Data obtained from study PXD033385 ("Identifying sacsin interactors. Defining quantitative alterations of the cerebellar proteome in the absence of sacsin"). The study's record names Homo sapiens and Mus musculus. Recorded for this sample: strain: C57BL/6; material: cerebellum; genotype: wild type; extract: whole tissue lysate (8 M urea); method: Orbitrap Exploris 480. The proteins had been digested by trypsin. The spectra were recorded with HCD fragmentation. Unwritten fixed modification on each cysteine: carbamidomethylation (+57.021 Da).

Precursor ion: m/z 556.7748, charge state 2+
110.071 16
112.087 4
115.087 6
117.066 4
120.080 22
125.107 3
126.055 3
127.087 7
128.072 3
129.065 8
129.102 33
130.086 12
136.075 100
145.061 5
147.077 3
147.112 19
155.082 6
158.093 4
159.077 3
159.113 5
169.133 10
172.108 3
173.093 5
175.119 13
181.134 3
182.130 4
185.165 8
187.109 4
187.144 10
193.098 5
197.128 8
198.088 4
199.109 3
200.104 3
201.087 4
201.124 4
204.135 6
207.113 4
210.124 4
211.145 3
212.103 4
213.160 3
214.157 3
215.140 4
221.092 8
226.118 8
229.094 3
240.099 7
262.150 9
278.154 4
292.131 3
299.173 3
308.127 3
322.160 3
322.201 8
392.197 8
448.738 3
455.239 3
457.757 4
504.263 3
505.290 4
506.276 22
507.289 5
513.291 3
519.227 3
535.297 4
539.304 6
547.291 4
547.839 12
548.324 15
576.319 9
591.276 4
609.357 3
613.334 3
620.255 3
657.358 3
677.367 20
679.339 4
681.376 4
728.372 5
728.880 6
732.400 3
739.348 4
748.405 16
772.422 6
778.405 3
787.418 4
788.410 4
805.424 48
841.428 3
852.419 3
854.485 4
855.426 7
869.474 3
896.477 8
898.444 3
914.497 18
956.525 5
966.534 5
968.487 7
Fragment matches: 147.112: y1 +K, 278.154: y2 +M, 392.197: y3 +N, 576.319: y5 +AL, 677.367: y6 +T, 748.405: y7 +A, 805.424: y8 +G, 968.487: y9 +Y, 145.061: b2 +SG, 308.127: b3 +Y, 129.102: y1-H2O, 130.086: y1-NH3, 787.418: y8-H2O, 519.227: b6-H2O, 117.066: a2, 292.131: internal YGA, 299.173: internal ALN, 136.075: Imm-Y
First choice: SGYGATALNMK (prob. 99%)
Error: +1.7 ppm
Explained intensity: 39%
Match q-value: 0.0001
Order not fixed by the main ion series: S1-G2, A7-L8